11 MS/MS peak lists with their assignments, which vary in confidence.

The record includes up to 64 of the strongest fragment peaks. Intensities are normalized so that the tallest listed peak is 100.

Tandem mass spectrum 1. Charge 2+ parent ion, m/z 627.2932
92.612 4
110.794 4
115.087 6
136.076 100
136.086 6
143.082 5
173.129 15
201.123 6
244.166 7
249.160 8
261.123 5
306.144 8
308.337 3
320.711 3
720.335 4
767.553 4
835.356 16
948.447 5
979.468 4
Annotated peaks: 720.335 is y6, 835.356 is y7 +D, 948.447 is y8 +L, 143.082 is b2 +AA, 306.144 is b3 +Y, 115.087 is a2, 136.076 is imm Y
Possible identities:
1. AAYLDSWNADK - good

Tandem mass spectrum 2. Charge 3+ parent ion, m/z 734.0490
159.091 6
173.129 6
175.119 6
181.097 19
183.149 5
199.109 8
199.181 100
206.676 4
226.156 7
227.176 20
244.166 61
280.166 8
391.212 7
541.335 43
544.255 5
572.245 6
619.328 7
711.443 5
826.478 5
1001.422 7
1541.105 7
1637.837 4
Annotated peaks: 244.166 is y2 +PK, 541.335 is y5 +PTV, 711.443 is y7 +GI, 227.176 is b2 +LI, 226.156 is y2-H2O, 199.181 is a2, 181.097 is internal PT-H2O, 199.109 is internal PT
Possible identities:
1. LIGYDHVGLGSDFDGIPTVPK - good

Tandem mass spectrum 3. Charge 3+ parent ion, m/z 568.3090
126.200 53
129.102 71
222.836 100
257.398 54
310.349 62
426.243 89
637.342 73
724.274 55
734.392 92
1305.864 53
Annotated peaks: 426.243 is y4, 637.342 is y6 +PN, 734.392 is y7 +P
Possible identities:
1. KVEAIIDEAPPNPGPR - tentative

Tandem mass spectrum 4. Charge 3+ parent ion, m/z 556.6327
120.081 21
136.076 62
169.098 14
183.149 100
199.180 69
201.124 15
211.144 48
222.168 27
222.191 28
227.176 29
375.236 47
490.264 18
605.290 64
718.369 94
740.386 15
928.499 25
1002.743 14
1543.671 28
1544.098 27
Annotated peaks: 375.236 is y3 +VTR, 490.264 is y4 +D, 605.290 is y5 +D, 718.369 is y6 +L, 227.176 is b2 +IL, 740.386 is b7, 199.180 is a2, 169.098 is internal PA, 183.149 is internal PL-CO, 201.124 is internal VT, 211.144 is internal PL
Possible identities:
1. ILEESPAPLLDDVTR - good

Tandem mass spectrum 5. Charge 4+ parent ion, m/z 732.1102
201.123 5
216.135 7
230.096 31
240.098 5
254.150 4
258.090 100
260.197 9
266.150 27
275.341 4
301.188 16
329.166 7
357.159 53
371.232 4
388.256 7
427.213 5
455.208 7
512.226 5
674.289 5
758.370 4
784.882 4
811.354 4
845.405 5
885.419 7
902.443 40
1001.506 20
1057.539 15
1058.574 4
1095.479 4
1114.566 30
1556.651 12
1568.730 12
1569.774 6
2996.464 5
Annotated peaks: 260.197 is y2 +LK, 388.256 is y3 +Q, 1057.539 is y9, 1114.566 is y10 +G, 784.882 is y14++, 216.135 is b2 +SK, 845.405 is b8, 902.443 is b9 +G, 1001.506 is b10 +V, 371.232 is y3-NH3, 885.419 is b9-NH3, 254.150 is internal GVP, 357.159 is internal VPC(+57.02), 512.226 is internal PGYHG
Possible identities:
1. SKEIMNAAGVPC(+57.02)VPGYHGPEQSVEQLK - good

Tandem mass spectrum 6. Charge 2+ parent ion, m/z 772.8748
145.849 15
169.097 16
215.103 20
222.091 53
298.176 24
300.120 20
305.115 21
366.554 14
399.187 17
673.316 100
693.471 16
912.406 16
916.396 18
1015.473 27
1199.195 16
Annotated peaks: 673.316 is y6, 916.396 is y8 +QD, 1015.473 is y9 +V, 215.103 is b2 +VD, 399.187 is b4-H2O, 169.097 is internal PA
Possible identities:
1. VDTTLVQDPADNEK - good

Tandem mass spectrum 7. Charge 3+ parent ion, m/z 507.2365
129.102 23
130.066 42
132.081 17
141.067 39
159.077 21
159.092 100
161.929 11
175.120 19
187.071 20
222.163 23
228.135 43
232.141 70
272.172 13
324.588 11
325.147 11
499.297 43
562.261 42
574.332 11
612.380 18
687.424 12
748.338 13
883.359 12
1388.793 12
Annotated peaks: 175.120 is y1 +R, 232.141 is y2 +G, 562.261 is y5 +SQD, 748.338 is y6 +W, 187.071 is b2 +GE, 325.147 is b4-H2O, 159.077 is a2, 159.092 is imm W
Possible identities:
1. GEGVC(+57.02)AVVWSQDGR - good

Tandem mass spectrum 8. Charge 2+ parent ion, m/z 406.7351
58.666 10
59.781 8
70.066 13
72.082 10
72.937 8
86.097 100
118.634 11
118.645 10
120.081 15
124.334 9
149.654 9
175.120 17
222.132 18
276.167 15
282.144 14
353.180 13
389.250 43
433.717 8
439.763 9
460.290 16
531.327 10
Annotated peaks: 175.120 is y1 +R, 276.167 is y2 +T, 389.250 is y3 +I, 460.290 is y4 +A, 531.327 is y5 +A, 282.144 is b3 +(-17.03)-QGL, 353.180 is b4 +A, 222.132 is y4-NH3++, 86.097 is imm L/I
Possible identities:
1. (-17.03)-QGLAAITR - firm

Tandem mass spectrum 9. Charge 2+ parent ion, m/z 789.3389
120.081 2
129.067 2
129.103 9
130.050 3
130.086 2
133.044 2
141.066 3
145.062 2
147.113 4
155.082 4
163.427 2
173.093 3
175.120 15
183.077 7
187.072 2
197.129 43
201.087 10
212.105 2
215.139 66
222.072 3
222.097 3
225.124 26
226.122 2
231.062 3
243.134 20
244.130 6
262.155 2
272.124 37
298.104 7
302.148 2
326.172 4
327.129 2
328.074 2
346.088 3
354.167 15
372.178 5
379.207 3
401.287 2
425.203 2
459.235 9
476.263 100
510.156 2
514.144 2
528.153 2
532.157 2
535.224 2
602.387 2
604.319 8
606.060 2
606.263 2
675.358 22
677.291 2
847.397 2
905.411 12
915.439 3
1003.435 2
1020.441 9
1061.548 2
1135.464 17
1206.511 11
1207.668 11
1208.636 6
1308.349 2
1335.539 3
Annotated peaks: 175.120 is y1 +R, 379.207 is y3 +GF, 476.263 is y4 +P, 604.319 is y5 +Q, 675.358 is y6 +A, 905.411 is y8 +DD, 1020.441 is y9 +D, 1135.464 is y10 +D, 1206.511 is y11 +A, 1335.539 is y12 +E, 243.134 is b2 +EL, 372.178 is b3 +E, 459.235 is y4-NH3, 225.124 is b2-H2O, 354.167 is b3-H2O, 425.203 is b4-H2O, 215.139 is a2, 155.082 is internal PG, 173.093 is internal EA-CO, 183.077 is internal EA-H2O, 187.072 is internal AD, 201.087 is internal EA, 231.062 is internal DD, 302.148 is internal PGF, 346.088 is internal DDD, 120.081 is imm F
Possible identities:
1. ELEADDDDAQPGFR - firm

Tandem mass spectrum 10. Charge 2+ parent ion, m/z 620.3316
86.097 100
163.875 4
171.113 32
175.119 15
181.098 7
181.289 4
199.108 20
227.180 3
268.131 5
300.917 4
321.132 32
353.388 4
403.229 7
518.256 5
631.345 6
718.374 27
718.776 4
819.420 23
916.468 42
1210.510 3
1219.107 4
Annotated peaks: 175.119 is y1 +R, 403.229 is y3 +VE, 518.256 is y4 +D, 631.345 is y5 +L, 718.374 is y6 +S, 819.420 is y7 +T, 916.468 is y8 +P, 171.113 is internal PT-CO, 181.098 is internal PT-H2O, 199.108 is internal PT, 86.097 is imm L/I
Possible identities:
1. (-17.03)-QVLPTSLDVER - firm

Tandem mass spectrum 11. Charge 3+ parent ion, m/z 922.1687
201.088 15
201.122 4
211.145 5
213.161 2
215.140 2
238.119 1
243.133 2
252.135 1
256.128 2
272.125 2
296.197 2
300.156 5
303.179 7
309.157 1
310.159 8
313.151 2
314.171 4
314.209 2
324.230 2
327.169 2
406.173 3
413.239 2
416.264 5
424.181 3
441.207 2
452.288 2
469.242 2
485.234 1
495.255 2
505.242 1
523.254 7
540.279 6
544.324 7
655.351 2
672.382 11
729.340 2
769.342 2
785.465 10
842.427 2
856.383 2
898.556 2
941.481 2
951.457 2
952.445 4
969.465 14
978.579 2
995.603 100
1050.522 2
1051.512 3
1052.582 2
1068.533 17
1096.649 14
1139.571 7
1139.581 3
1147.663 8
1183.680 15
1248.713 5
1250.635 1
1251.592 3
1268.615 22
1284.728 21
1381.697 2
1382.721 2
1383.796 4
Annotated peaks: 303.179 is y2 +QR, 416.264 is y3 +L, 544.324 is y4 +Q, 672.382 is y5 +Q, 785.465 is y6 +L, 898.556 is y7 +L, 995.603 is y8 +P, 1096.649 is y9 +T, 1183.680 is y10 +S, 1284.728 is y11 +T, 1383.796 is y12 +V, 327.169 is b4, 441.207 is b5 +N, 540.279 is b6 +V, 769.342 is b8 +ND, 856.383 is b9 +S, 969.465 is b10 +L, 1068.533 is b11 +V, 1139.571 is b12 +A, 1268.615 is b13 +E, 1381.697 is b14 +L, 655.351 is y5-NH3, 978.579 is y8-NH3, 309.157 is b4-H2O, 424.181 is b5-NH3, 523.254 is b6-NH3, 951.457 is b10-H2O, 952.445 is b10-NH3, 1050.522 is b11-H2O, 1051.512 is b11-NH3, 1251.592 is b13-NH3, 201.088 is internal AE, 201.122 is internal SL, 211.145 is internal PL, 213.161 is internal LV, 215.140 is internal EL-CO, 238.119 is internal GPT-H2O, 243.133 is internal EL, 256.128 is internal GPT, 296.197 is internal LVT-H2O, 300.156 is internal VAE, 313.151 is internal PTN, 314.171 is internal AEL, 314.209 is internal LVT, 324.230 is internal PLL, 413.239 is internal LVAE, 452.288 is internal PLLQ
Possible identities:
1. AGPTNVNDSLVAELVTSTPLLQQLQR - firm

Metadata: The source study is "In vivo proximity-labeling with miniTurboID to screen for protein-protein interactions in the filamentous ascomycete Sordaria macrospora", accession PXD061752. Source organism: Sordaria macrospora. Proximity labeling (BioID) with a smaller miniTurboID biotin ligase was tested in the filamentous fungus Sordaria macrospora, using the STRIPAK interactor SCI1 as bait. Strains expressing SCI1-TurboID, SCI1-miniTurboID (complementing a sci1 deletion) or free TurboID (control) were grown in three biological replicates, and biotinylated proteins were enriched and identified by label-free LC-MS. The proteins were cleaved with trypsin. Measured on Q Exactive HF. These are deconvoluted peaks, so an ion of higher charge, the precursor included, can appear at its 1+ m/z.